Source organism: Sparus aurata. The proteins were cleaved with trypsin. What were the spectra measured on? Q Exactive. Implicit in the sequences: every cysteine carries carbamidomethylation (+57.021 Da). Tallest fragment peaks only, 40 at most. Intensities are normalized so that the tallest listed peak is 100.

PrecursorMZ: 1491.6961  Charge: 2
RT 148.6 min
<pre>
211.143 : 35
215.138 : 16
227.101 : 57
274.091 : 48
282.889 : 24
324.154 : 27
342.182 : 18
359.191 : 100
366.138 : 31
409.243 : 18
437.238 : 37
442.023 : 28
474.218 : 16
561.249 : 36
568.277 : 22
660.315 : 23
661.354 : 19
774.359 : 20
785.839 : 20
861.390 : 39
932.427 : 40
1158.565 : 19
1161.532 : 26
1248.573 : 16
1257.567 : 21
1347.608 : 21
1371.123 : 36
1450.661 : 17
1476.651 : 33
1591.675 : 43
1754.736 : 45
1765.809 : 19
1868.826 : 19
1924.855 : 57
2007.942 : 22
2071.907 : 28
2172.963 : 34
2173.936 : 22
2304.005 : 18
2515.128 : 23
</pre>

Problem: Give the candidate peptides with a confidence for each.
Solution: ELPEPLMTFGLYDEWTQASNVSDPDK
Confidence in the match: confident
Close rivals: nothing close

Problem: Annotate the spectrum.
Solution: {"internal LP": 211.143, "a2": 215.138, "internal PE": 227.101, "internal PEP": 324.154, "internal PLM": 342.182, "y3": 359.191, "internal LPEP": 437.238, "y4": 474.218, "y5": 561.249, "internal PEPLM": 568.277, "y6": 660.315, "b6-18": 661.354, "y7": 774.359, "y8": 861.390, "y9": 932.427, "y11": 1161.532, "y22-18^2+": 1248.573, "y22^2+": 1257.567, "y12": 1347.608, "y13": 1476.651, "y14": 1591.675, "y15": 1754.736, "y17": 1924.855, "y18": 2071.907, "y19": 2172.963, "y20": 2304.005}

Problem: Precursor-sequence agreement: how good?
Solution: From the calculated m/z, 1491.6893, an error of +4.6 ppm follows.

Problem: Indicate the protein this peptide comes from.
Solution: Rho GTPase-activating protein 17 (arhgap17b, A0A671YHQ2), residues 328 to 353.

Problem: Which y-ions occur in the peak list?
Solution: y3, y4, y5, y6, y7, y8, y9, y11, y12, y13, y14, y15, y17, y18, y19, y20 and y22.

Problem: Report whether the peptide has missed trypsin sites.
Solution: Missed cleavages: none.